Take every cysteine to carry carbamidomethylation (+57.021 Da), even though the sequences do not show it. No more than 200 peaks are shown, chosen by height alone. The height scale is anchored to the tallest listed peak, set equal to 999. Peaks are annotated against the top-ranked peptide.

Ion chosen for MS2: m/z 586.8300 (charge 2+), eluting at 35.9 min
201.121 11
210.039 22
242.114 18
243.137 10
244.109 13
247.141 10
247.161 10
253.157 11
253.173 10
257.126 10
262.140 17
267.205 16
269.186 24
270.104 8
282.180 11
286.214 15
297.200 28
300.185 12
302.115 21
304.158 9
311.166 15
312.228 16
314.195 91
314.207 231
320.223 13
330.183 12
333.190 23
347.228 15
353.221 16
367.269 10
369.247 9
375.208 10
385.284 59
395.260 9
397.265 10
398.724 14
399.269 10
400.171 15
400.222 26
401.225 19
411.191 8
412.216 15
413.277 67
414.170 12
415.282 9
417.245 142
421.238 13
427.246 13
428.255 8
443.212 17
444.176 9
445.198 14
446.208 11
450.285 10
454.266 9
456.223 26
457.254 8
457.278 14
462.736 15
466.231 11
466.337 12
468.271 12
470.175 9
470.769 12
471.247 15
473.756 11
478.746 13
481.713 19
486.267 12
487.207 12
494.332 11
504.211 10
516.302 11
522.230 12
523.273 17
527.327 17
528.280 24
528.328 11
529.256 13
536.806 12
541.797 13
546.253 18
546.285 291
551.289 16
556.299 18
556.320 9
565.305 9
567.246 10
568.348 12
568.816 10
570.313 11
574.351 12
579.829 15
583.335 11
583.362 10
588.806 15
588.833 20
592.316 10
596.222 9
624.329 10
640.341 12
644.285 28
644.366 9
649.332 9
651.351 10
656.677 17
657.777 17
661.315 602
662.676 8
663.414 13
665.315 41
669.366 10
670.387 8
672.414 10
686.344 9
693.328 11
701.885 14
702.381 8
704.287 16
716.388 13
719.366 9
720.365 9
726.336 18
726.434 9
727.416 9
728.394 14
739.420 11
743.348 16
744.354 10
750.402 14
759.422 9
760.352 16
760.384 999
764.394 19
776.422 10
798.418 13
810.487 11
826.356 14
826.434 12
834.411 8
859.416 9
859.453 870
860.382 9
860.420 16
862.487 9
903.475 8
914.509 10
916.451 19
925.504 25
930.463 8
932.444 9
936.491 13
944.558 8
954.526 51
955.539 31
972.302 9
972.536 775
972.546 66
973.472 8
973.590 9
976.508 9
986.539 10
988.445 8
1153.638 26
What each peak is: 304.158 y2 | 417.245 y3 | 546.285 y4 | 661.315 y5 | 760.384 y6 | 859.453 y7 | 972.536 y8 | 201.121 b2 | 314.207 b3 | 413.277 b4 | 400.222 y3-NH3 | 528.280 y4-H2O | 529.256 y4-NH3 | 644.285 y5-NH3 | 954.526 y8-H2O | 494.332 b5-H2O | 286.214 a3 | 385.284 a4 | 312.228 VIV internal | 443.212 VVDE internal | 487.207 DELE internal
What it could be:
1. TVIVVDELER | secure, 99%
PTMs: none; Formula: C51H89N13O18; Protein: 2-oxoacid ferredoxin oxidoreductase Vor (vor, A0A0H3CCR2); Location: 561-570; Taxon: Caulobacter vibrioides; Precursor neutral mass: 1171.645 Da

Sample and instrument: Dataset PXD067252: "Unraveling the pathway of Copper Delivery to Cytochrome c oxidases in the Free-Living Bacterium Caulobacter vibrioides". The origin of the sample is Caulobacter vibrioides NA1000. Recorded for this sample: strain: NA1000; material: whole cells. Proteins were proteolysed with trypsin. Spectra from timsTOF Pro.